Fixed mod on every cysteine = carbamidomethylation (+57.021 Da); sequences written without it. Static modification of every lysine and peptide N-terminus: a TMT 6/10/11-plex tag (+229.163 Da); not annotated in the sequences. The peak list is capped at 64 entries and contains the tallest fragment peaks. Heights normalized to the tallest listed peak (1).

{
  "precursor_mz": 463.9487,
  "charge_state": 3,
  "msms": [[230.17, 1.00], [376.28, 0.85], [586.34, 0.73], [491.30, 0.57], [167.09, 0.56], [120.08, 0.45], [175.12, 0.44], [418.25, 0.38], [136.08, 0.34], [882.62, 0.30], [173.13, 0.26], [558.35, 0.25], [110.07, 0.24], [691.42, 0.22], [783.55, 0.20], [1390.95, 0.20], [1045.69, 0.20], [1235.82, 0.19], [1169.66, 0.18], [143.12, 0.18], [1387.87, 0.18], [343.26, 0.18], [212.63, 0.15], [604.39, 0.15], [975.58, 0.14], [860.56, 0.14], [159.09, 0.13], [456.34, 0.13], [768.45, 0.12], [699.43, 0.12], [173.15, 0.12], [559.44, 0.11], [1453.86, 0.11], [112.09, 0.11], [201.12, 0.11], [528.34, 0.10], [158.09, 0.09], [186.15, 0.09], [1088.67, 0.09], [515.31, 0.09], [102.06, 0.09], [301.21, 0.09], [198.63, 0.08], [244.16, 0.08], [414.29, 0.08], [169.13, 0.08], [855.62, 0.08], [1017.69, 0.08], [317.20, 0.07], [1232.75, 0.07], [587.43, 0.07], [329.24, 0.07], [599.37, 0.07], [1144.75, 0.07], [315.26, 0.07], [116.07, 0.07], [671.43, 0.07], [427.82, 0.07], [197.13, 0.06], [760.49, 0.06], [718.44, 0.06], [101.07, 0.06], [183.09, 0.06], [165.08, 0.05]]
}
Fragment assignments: y1 +K (376.28), y2 +D (491.30), y3 +L (604.39), y4 +S (691.42), b1 +S (317.20), b2 +T (418.25), b3 +P (515.31), b4 +A (586.34), b5 +L (699.43), b6-H2O (768.45), a4 (558.35), a5 (671.43), cleaved tag (230.17)
Interpretation: STPALSLDK (prob. 99%)
Chemical formula: C56[13C]8H110N12[15N]2O19
Theoretical neutral mass: 1388.8281 Da
Precursor error: -2.7 ppm
Bonds covered: 8 of 8
Protein: ABC transporter ATP-binding protein (H16_A2382, Q0K944)
Location: 2-10
Neutral mass: 1388.824 Da

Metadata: The sample originates from Cupriavidus necator H16. Sample details: strain: H16; material: cells. The peptides result from digestion with trypsin. Analysis was carried out on Q Exactive. Fragment m/z values are singly charged equivalents where a charge could be assigned, and as recorded otherwise.